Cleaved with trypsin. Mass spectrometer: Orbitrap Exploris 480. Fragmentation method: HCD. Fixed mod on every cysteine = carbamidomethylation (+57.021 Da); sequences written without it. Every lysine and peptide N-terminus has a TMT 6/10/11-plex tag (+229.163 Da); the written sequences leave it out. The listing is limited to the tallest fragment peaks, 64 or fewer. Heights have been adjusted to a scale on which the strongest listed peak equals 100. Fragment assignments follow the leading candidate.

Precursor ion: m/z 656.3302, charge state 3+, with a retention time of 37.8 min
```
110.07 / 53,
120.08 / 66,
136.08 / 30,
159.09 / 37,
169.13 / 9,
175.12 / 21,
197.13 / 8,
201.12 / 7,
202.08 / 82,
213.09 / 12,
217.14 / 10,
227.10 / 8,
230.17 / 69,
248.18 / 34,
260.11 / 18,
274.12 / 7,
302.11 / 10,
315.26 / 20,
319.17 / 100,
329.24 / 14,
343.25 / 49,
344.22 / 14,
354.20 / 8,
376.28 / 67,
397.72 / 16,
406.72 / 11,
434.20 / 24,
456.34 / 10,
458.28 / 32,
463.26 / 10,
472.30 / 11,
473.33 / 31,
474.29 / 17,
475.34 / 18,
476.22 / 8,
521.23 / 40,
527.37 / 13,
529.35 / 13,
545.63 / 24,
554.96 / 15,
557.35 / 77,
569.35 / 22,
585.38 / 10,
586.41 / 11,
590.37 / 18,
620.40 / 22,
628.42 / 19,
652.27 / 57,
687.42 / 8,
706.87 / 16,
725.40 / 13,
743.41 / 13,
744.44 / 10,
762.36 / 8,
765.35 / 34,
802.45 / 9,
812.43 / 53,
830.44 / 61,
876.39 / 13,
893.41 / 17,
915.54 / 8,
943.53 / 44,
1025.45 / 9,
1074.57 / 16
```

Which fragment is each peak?
m/z 175.12: y1
m/z 319.17: y3
m/z 434.20: y4
m/z 521.23: y5
m/z 652.27: y6
m/z 765.35: y7
m/z 893.41: y8
m/z 343.25: b1
m/z 569.35: b3
m/z 743.41: b5
m/z 830.44: b6
m/z 943.53: b7
m/z 1074.57: b8
m/z 876.39: y8-NH3
m/z 725.40: b5-H2O
m/z 812.43: b6-H2O
m/z 315.26: a1
m/z 802.45: a6
m/z 915.54: a7
m/z 230.17: tag ion

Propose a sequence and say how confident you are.
IPESSSLMQIMSN(+0.98)SGR
Est. probability: 99%

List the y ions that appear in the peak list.
y1, y3, y4, y5, y6, y7 and y8.

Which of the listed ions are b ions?
b1, b3, b5, b6, b7 and b8.

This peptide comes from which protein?
ATP-dependent Clp protease ATP-binding subunit (EU348_11715, A0A411DN71, Chryseobacterium indologenes), residues 705 to 720; it is shared, with other genes numbering 2.